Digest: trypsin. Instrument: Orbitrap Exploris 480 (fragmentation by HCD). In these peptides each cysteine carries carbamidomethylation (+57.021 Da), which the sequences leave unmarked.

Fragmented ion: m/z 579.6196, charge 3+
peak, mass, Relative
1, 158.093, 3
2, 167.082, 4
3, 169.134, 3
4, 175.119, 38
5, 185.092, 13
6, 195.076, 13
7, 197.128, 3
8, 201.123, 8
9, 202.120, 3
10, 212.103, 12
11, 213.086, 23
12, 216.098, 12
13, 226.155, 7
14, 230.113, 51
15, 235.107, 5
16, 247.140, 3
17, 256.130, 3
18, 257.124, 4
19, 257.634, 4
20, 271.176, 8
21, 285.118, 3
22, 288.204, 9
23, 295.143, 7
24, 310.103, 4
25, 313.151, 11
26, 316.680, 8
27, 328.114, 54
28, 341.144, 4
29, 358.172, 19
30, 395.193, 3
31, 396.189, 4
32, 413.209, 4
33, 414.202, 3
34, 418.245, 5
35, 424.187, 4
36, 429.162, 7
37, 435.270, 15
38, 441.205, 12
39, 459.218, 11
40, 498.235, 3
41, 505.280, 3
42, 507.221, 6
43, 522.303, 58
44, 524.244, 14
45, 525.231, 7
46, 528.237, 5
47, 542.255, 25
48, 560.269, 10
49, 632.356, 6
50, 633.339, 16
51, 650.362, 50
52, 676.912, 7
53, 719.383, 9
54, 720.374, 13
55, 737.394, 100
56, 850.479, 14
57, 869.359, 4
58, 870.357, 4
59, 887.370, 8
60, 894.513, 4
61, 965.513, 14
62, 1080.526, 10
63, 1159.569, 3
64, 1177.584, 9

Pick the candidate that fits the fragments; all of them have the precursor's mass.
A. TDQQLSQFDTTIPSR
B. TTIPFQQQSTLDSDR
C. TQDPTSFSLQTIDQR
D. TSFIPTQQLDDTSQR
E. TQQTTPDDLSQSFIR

Pick E, TQQTTPDDLSQSFIR.

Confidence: 0.99
Explained peaks: 158.093: y1-NH3+ | 175.119: y1+ | 201.123: int(LS) | 202.120: a2+ | 212.103: b2-H2O+ | 213.086: b2-NH3+ | 216.098: int(SQ) | 230.113: b2+ | 235.107: int(SF) | 257.124: int(QQ) | 271.176: y2-NH3+ | 288.204: y2+ | 316.680: y5-H2O++ | 328.114: int(PDD) | 341.144: b3-NH3+ | 358.172: b3+ | 418.245: y3-NH3+ | 429.162: int(TPDD) | 435.270: y3+ | 441.205: b4-H2O+ | 459.218: b4+ | 505.280: y4-NH3+ | 522.303: y4+ | 542.255: b5-H2O+ | 560.269: b5+ | 632.356: y5-H2O+ | 633.339: y5-NH3+ | 650.362: y5+ | 719.383: y6-H2O+ | 720.374: y6-NH3+ | 737.394: y6+ | 850.479: y7+ | 869.359: b8-H2O+ | 870.357: b8-H2O+ isotope | 887.370: b8+ | 965.513: y8+ | 1080.526: y9+ | 1159.569: y10-H2O+ | 1177.584: y10+